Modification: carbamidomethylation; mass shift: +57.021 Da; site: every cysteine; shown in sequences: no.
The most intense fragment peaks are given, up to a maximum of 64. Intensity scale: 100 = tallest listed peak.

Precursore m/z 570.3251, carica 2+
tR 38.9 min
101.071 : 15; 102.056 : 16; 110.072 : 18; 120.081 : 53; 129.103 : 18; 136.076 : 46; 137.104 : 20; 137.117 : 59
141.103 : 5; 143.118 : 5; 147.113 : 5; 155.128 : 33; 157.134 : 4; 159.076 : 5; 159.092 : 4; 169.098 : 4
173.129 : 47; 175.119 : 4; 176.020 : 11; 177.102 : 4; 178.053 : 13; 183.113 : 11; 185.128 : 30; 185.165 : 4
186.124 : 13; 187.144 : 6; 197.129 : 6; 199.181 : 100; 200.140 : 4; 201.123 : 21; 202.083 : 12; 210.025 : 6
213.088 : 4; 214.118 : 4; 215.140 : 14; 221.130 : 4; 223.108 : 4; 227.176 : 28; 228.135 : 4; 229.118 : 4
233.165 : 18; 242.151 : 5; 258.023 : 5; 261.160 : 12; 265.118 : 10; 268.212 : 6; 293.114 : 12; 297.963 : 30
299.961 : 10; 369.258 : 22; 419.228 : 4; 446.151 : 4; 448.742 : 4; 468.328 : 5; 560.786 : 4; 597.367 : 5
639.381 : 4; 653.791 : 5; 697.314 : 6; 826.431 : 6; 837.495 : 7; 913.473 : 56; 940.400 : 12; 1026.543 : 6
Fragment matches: 155.128 (y1) | 268.212 (y2) | 369.258 (y3) | 468.328 (y4) | 597.367 (y5) | 826.431 (y7) | 913.473 (y8) | 1026.543 (y9) | 227.176 (b2) | 137.117 (y1-H2O) | 199.181 (a2) | 446.151 (int. SNDE) | 102.056 (imm(E))
Candidate peptides:
1. LLSNDEVTIK[Label:13C(6)15N(2)] (confident)
Modifications: a heavy SILAC label on K10; Calculated monoisotopic mass: 1138.6325 Da; Precursor mass error: +2.8 ppm; Share of listed intensity explained: 37%; Backbone bonds with an ion: 8 of 9; Protein: Protein TFG (TFG, Q92734); Protein positions: 48-57; Measured neutral mass: 1138.636 Da; Order taken from the database: N4-D5

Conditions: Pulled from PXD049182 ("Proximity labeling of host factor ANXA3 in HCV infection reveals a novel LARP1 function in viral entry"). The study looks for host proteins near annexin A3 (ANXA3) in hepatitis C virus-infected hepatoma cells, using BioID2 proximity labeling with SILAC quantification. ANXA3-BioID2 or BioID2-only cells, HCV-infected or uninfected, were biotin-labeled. Recorded for this sample: organism: Homo sapiens; hepatitis C virus; strain: Huh7.5; material: cell lysate streptavidin pull-down; extract: biotinylated proteins, streptavidin enrichment, in-gel trypsin digest. The enzyme used for digestion was trypsin. Instrument: Q Exactive (fragmentation by HCD).